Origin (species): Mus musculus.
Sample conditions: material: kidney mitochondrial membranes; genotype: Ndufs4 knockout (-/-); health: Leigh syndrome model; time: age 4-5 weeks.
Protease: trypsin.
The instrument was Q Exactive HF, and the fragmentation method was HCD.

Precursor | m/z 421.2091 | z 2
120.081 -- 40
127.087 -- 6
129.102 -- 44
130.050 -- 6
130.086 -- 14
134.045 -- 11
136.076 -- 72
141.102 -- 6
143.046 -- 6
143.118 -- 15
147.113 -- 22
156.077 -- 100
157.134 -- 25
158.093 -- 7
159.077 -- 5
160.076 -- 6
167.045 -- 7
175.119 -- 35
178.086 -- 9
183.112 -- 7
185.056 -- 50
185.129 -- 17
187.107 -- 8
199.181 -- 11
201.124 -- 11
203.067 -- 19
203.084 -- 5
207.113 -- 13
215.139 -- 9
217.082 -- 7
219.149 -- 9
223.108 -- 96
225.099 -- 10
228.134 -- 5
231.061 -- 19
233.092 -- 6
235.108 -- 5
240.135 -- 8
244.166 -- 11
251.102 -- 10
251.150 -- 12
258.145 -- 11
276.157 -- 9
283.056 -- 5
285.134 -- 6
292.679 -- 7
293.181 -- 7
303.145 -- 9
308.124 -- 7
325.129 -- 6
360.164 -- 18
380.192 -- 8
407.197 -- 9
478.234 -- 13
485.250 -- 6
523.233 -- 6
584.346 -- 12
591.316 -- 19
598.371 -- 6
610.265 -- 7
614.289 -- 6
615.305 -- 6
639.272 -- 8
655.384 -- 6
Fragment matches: y1-H2O = 129.102 | y1-NH3 = 130.086 | imm(Y) = 136.076 | y1 = 147.113 | a2 = 223.108 | b2-H2O = 233.092 | b2 = 251.102 | y2-H2O = 258.145 | y2 = 276.157 | y3 = 407.197 | y4 = 478.234 | y5 = 591.316
Top candidate: SYLAMEK
Assignment confidence: 90%
Mods: none; Precursor error: -1.8 ppm; Protein: Methylcrotonoyl-CoA carboxylase subunit alpha, mitochondrial (Mccc1, Q99MR8); Position in protein: 102-108; Organism: Mus musculus; Precursor neutral mass: 840.404 Da; Order not shown by the fragments: S1-Y2